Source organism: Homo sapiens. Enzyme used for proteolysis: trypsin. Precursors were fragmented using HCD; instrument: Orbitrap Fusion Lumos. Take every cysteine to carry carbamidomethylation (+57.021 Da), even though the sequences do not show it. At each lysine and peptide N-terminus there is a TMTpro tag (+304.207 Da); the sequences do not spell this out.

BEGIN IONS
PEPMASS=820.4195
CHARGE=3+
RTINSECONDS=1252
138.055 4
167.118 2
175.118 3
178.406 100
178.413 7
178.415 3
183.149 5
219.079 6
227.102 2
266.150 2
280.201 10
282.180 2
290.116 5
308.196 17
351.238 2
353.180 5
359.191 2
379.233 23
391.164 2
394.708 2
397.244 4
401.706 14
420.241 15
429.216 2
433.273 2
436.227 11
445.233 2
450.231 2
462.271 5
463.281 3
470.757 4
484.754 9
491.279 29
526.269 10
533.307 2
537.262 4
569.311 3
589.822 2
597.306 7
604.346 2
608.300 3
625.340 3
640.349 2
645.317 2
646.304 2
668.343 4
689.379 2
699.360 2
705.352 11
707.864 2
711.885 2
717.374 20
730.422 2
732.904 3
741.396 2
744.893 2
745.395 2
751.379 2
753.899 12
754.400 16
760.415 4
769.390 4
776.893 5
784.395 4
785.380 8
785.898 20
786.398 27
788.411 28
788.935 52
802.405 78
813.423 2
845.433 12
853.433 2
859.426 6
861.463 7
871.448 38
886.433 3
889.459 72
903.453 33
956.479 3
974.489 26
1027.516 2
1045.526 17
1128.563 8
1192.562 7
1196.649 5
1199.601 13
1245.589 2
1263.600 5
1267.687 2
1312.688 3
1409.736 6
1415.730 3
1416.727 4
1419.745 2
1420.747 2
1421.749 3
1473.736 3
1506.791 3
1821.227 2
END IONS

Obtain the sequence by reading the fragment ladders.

The precursor is at m/z 820.4195, its charge is 3+, and its neutral mass is 2458.237 Da.

Start at 19.018 (water plus a proton) and follow the y series from the C-terminus:
y1 175.118: +156.100 = R
y? 450.231: +275.113 = a gap (could be F + Q, or M(+15.99) + Q, in either order)
y? 537.262: +87.031 = S
y? 608.300: +71.038 = A
y? 705.352: +97.052 = P
y? 802.405: +97.053 = P
y? 903.453: +101.048 = T
y? 974.489: +71.036 = A
y? 1045.526: +71.037 = A
y? 1192.562: +147.036 = M(+15.99)
y? 1263.600: +71.038 = A
y? 1473.736: +210.136 = a gap (could be L/I + P, in either order)
Final y -> MH+: 985.51 = a gap, left open

b series, N-terminal end first, starting from the mass of a proton (1.007):
b1 420.241: +419.234 = D with the terminal +304.21
b2 491.279: +71.038 = A
b4 717.374: +226.095 = a gap (could be E + P, in either order)
b5 788.411: +71.037 = A
b6 889.459: +101.048 = T
b? 1196.649: +307.190 = a gap, left open
b? 1267.687: +71.038 = A

Given the precursor mass, the b ion at 889.459 and the y ion at 1473.736 break bonds that are 97.06 apart: P

Putting the steps together: DA[226.095 Da]ATP[210.136 Da]AM[Oxidation]AATPPAS[275.113 Da]R. This is not a full sequence.

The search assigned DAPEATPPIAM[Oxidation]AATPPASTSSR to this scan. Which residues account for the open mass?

The gap of 226.095 is PE, calculated 226.095.
The gap of 210.136 is PI, calculated 210.137.
The gap of 275.113 is TSS, calculated 275.112.
The whole peptide comes to 2458.233 Da, against 2458.237 measured.

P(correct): 99%
Peak identities: y1 +R = 175.118; y4 +TSS = 450.231; y5 +S = 537.262; y6 +A = 608.300; y7 +P = 705.352; y7++ = 353.180; y8 +P = 802.405; y8++ = 401.706; y9 +T = 903.453; y10 +A = 974.489; y11 +A = 1045.526; y12 +M[Oxidation] = 1192.562; y13 +A = 1263.600; y15 +PI = 1473.736; y16++ +P = 785.898; b1 +D = 420.241; b2 +A = 491.279; b4 +PE = 717.374; b5 +A = 788.411; b6 +T = 889.459; b9 +PPI = 1196.649; b10 +A = 1267.687; y8-H2O = 784.395; y8-NH3 = 785.380; y9-NH3 = 886.433; y10-H2O = 956.479; y11-H2O = 1027.516; y12-CH4SO = 1128.563; y13-CH4SO = 1199.601; y13-H2O = 1245.589; y14-CH4SO = 1312.688; y15-CH4SO = 1409.736; y16-CH4SO = 1506.791; y16-CH4SO++ = 753.899; y16-H2O++ = 776.893; b4-H2O = 699.360; b6-H2O = 871.448; a2 = 463.281; a4 = 689.379; a5 = 760.415; a6 = 861.463; internal AM[Oxidation] = 219.079; internal PE = 227.102; internal PPA = 266.150; internal PIA = 282.180; internal AM[Oxidation]A = 290.116; internal PPI = 308.196; internal PPIA = 379.233; internal M[Oxidation]AAT = 391.164; internal PIAM[Oxidation] = 429.216; internal PPIAM[Oxidation] = 526.269; internal PPIAM[Oxidation]A = 597.306; y16-CH4SO++ iso1 = 754.400; y16++ iso1 = 786.398